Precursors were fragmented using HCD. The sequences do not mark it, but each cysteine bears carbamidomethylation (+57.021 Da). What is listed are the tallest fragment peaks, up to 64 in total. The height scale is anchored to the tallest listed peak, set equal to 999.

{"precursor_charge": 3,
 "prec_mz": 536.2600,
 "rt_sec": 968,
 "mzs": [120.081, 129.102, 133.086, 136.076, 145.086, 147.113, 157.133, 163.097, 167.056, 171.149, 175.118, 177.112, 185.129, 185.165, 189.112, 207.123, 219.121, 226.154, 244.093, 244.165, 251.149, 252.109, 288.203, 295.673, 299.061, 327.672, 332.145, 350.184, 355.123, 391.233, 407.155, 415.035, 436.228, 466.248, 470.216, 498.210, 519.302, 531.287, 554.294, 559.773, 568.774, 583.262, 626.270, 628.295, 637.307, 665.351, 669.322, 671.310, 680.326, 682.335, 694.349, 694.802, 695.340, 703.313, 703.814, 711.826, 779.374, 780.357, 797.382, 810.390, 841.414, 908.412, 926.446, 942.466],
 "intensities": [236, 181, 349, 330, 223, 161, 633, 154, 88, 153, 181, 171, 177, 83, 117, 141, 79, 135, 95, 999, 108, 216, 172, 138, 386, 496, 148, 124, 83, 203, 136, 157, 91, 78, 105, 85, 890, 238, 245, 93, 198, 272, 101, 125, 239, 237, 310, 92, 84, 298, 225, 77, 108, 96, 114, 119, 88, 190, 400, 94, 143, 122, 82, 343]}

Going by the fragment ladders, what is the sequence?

The precursor's neutral mass is 1605.758 Da, given m/z 536.2600 and charge 3+.

y ladder, starting at 19.018 for water plus a proton, read from the C-terminus:
y1 147.113: +128.095 = K
y2 244.165: +97.052 = P
y3 391.233: +147.068 = F
y4 554.294: +163.061 = Y
y5 669.322: +115.028 = D
y6 797.382: +128.060 = Q
Between the last y ion and the whole peptide (MH+): 809.38 = a stretch that the mass alone does not identify

b series read N-terminus first; origin at a proton (1.007):
b2 185.129: +184.122 = possibly A + L/I
b4 436.228: +251.099 = possibly H + N
b5 583.262: +147.034 = M(+15.99)
b6 682.335: +99.073 = V
b7 810.390: +128.055 = Q

The steps fix {184.122}{251.099}M(+15.99)VQQDYFPK, where a mass stands for residues that they leave open.

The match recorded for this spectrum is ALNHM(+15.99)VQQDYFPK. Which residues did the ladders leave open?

184.122: AL, 184.121 by calculation
251.099: NH, 251.102 by calculation
Its calculated mass is 1605.761 Da, and the precursor gives 1605.758.

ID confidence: 99%
Ions assigned: 120.081 Imm-F, 129.102 y1-H2O, 136.076 Imm-Y, 147.113 y1, 157.133 a2, 185.129 b2, 226.154 y2-H2O, 244.165 y2, 391.233 y3, 407.155 int QDY, 436.228 b4, 498.210 int NHM(+15.99)V, 554.294 y4, 583.262 b5, 669.322 y5, 682.335 b6, 703.313 y11-NH3 2+, 703.814 y11-NH3 2+ M+1, 711.826 y11 2+, 779.374 y6-H2O, 780.357 y6-NH3, 797.382 y6, 810.390 b7, 908.412 y7-NH3